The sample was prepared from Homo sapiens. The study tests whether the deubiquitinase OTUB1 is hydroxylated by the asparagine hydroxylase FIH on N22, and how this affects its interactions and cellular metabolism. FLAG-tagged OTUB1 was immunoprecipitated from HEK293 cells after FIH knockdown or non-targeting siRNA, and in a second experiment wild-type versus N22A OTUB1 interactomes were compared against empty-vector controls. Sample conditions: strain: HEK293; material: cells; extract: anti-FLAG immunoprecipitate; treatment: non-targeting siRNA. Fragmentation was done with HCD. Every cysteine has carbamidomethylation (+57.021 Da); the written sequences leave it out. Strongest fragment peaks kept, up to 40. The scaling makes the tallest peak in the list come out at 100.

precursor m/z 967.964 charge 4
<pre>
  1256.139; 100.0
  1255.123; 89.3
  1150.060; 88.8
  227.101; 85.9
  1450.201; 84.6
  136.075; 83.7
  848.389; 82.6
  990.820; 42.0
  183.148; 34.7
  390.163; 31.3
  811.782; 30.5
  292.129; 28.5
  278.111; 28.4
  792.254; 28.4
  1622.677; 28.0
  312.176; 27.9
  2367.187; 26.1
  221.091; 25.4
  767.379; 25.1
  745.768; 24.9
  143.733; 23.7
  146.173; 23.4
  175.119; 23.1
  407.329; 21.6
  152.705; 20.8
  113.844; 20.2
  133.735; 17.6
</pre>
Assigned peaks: 136.075 Imm-Y, 175.119 y1, 221.091 b2, 292.129 b3, 312.176 y2, 390.163 internal PEY, 848.389 y6, 1150.060 y19²⁺, 1255.123 y21²⁺
ID: GYATTADGYAPEYPLPLIIKIEDDNDNAPYFEHR (prob. 0.60)
Precursor neutral mass: 3867.827 Da